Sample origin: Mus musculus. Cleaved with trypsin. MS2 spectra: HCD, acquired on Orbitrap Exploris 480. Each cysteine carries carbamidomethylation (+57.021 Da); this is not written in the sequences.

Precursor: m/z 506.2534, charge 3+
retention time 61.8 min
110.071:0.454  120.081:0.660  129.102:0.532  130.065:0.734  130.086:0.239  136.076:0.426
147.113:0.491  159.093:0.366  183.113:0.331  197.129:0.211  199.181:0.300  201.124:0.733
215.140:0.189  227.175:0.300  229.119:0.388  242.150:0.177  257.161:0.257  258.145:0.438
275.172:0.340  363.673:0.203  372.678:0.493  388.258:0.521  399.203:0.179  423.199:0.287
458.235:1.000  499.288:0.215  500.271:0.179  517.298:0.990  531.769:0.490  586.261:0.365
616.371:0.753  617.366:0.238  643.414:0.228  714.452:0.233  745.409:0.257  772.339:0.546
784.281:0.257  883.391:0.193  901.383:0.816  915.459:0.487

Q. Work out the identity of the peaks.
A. [(147.11, "y(1) +K"), (275.17, "y(2) +Q"), (388.26, "y(3) +L"), (517.30, "y(4) +E"), (616.37, "y(5) +V"), (745.41, "y(6) +E"), (423.20, "b(4)"), (586.26, "b(5) +Y"), (772.34, "b(6) +W"), (901.38, "b(7) +E"), (129.10, "y(1)-H2O"), (130.09, "y(1)-NH3"), (257.16, "y(2)-H2O"), (499.29, "y(4)-H2O"), (500.27, "y(4)-NH3"), (258.15, "a(3)"), (201.12, "int(EV-CO)"), (229.12, "int(EV)"), (242.15, "int(LQ)"), (110.07, "H immonium"), (136.08, "Y immonium"), (159.09, "W immonium")]

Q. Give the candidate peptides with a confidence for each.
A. N[Deamidated]GIHYWEVELQK 95%